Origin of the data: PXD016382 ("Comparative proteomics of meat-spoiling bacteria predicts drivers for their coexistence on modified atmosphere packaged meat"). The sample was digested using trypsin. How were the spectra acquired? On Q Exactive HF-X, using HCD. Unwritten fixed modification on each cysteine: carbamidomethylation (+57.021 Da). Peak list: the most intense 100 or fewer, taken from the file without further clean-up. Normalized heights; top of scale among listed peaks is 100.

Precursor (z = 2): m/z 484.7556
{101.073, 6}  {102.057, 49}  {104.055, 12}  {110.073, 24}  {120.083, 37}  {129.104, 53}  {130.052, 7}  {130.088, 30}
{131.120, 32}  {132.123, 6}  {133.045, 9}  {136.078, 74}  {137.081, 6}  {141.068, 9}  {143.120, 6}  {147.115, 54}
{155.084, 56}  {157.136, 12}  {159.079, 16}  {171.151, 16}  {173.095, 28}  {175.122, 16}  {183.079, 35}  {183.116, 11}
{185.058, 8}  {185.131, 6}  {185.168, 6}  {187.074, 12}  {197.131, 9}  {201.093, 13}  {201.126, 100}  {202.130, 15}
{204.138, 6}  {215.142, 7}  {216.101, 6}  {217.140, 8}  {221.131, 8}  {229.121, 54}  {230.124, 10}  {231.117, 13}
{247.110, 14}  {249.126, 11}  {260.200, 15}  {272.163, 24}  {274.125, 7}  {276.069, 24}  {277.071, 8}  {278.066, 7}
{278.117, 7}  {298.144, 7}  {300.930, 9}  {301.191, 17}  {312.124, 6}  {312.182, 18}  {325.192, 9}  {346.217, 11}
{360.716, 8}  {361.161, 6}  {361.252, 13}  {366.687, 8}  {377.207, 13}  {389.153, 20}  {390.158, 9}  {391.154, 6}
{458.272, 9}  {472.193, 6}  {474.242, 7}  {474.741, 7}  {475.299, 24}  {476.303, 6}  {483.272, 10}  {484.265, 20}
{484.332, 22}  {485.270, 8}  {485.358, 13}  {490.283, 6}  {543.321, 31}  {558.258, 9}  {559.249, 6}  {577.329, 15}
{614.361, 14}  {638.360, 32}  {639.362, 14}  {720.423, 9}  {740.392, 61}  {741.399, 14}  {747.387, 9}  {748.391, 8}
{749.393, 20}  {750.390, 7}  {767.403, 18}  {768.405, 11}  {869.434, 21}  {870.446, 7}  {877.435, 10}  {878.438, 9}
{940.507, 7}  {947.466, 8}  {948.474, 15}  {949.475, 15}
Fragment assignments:
147.115,y1
377.207,y3
577.329,y5
740.392,y6
869.434,y7
229.121,b2
129.104,y1-H2O
130.088,y1-NH3
201.126,a2
102.057,imm E
136.078,imm Y
137.081,imm Y isotope
202.130,a2 isotope
230.124,b2 isotope
741.399,y6 isotope
Leading candidate: VEYSLTEK - very strong, 99%
Modified residues: none; Mass error: +10.7 ppm; Cleavages seen: 5 of 7; Taxon: Carnobacterium maltaromaticum; Order not shown by the fragments: S4-L5, T6-E7
Probably mixed in: LCDLAETYHGAAK [z=3] - b2 274.125, b3 389.153, y5 483.272, y7 747.387, y9 947.466